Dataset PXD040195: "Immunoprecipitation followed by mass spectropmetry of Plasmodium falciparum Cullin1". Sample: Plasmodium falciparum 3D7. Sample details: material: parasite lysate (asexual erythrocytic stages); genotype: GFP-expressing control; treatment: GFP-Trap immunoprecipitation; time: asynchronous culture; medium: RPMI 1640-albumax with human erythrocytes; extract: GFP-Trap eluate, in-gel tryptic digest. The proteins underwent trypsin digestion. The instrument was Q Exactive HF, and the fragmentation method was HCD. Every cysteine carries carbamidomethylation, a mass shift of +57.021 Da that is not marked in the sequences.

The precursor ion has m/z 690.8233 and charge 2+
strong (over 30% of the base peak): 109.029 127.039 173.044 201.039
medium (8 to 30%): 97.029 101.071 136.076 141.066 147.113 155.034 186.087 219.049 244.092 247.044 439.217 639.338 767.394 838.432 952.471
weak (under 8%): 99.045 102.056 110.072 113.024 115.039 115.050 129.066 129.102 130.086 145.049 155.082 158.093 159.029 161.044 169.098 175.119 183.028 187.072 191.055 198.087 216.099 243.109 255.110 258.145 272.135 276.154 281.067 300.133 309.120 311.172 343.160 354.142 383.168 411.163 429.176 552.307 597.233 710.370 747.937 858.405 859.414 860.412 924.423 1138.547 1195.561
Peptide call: GGAGGENAGASLYEK
Posterior probability: 0.99
Formula: C57H89N17O23
Theoretical neutral mass: 1379.6317 Da
Precursor error: +0.2 ppm
Bond coverage: 13 of 14
Protein match: Fructose-bisphosphate aldolase (FBPA, Q7KQL9)
Position in protein: 351-365
Species: Plasmodium falciparum
Residues whose order the peaks leave open: none
Ion assignments: 147.113 -> y1; 276.154 -> y2; 439.217 -> y3; 552.307 -> y4; 639.338 -> y5; 710.370 -> y6; 767.394 -> y7; 838.432 -> y8; 952.471 -> y9; 1138.547 -> y11; 1195.561 -> y12; 115.050 -> b2; 186.087 -> b3; 243.109 -> b4; 300.133 -> b5; 429.176 -> b6; 129.102 -> y1-H2O; 130.086 -> y1-NH3; 258.145 -> y2-H2O; 411.163 -> b6-H2O; 597.233 -> b8-NH3; 924.423 -> b12-H2O; 158.093 -> a3; 272.135 -> a5; 198.087 -> internal GAS-H2O; 216.099 -> internal GAS; 244.092 -> internal GGE; 102.056 -> immonium E; 136.076 -> immonium Y